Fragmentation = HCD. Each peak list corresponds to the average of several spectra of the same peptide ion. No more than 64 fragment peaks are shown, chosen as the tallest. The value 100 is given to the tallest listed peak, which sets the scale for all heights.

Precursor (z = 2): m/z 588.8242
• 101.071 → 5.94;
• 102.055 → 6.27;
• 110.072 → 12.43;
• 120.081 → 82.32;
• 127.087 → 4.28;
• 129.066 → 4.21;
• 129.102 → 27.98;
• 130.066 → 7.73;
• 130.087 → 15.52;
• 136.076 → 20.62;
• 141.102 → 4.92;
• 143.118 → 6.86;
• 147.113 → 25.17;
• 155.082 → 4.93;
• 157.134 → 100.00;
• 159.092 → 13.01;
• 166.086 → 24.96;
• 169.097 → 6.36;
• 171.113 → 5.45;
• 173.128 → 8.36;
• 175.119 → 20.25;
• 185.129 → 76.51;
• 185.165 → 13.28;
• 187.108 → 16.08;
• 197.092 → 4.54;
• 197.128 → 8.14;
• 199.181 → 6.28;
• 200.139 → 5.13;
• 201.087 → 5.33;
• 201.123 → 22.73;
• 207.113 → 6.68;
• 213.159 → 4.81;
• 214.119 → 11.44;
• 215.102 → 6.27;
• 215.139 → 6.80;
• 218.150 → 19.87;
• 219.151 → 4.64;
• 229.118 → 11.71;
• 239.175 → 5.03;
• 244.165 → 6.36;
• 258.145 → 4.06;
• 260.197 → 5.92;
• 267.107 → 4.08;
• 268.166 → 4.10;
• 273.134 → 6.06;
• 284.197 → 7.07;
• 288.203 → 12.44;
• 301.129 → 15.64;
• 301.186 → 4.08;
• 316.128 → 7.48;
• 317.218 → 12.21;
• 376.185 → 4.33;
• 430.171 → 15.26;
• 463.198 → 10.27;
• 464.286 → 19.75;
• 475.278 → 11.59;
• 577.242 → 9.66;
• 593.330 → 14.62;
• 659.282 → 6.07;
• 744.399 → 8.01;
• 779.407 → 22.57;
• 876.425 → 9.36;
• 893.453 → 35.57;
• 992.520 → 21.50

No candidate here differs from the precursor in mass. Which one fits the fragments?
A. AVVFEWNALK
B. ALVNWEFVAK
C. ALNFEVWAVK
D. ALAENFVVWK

B
The matched b and y ions number 3 for A, 10 for B, 4 for C and 3 for D.

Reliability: 0.99
Identified fragments:
147.113 y1
218.150 y2
317.218 y3
464.286 y4
593.330 y5
779.407 y6
893.453 y7
992.520 y8
185.129 b2
284.197 b3
129.102 y1-H2O
130.087 y1-NH3
200.139 y2-H2O
201.123 y2-NH3
876.425 y7-NH3
157.134 a2
143.118 int. VA-CO
171.113 int. VA
185.165 int. LV-CO
213.159 int. LV
214.119 int. VN
273.134 int. NW-CO
301.129 int. NW
316.128 int. WE
376.185 int. EFV
430.171 int. NWE
463.198 int. WEF
577.242 int. NWEF
102.055 imm E
120.081 imm F
159.092 imm W
219.151 y2 M+1